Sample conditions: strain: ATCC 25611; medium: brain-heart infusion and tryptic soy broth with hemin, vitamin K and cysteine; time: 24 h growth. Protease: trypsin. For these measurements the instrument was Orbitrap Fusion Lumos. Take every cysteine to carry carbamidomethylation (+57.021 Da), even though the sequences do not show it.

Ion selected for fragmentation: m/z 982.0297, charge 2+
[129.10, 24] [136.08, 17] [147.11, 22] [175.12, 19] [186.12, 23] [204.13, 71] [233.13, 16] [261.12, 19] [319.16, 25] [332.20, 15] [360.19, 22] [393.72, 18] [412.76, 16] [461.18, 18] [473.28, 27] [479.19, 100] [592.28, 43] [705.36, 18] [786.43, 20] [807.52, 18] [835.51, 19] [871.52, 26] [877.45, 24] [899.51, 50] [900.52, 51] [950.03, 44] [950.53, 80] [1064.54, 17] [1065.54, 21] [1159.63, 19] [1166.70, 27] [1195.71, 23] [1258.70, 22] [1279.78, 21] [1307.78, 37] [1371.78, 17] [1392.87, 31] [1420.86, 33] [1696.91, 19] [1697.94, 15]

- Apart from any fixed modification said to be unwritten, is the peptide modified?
  Yes. The peptide carries the following: oxidation on M7.

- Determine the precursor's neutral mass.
  Using (m/z − 1.00728) × 2, the mass is 1962.045 Da.

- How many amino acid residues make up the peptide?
  17 residues.

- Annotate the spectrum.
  {"y1": 147.11, "y2": 204.13, "y3": 319.16, "y4": 479.19, "y5": 592.28, "y6": 705.36, "y9": 1064.54, "b7": 786.43, "b8": 899.51, "b10": 1159.63, "b11": 1258.70, "b12": 1371.78, "y1-H2O": 129.10, "y2-H2O": 186.12, "y4-H2O": 461.18, "b8-CH4SO": 835.51, "b12-CH4SO": 1307.78, "b13-CH4SO": 1420.86, "a8": 871.52, "prec-CH4SO++": 950.03, "internal PY-CO": 233.13, "internal PY": 261.12, "internal PYV": 360.19, "internal IPYV": 473.28, "imm Y": 136.08, "b8 isotope": 900.52, "prec-CH4SO++ isotope": 950.53, "y9 isotope": 1065.54}

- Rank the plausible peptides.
  RALGIQM(ox)IPYVLICDGK
Estimated confidence: 99%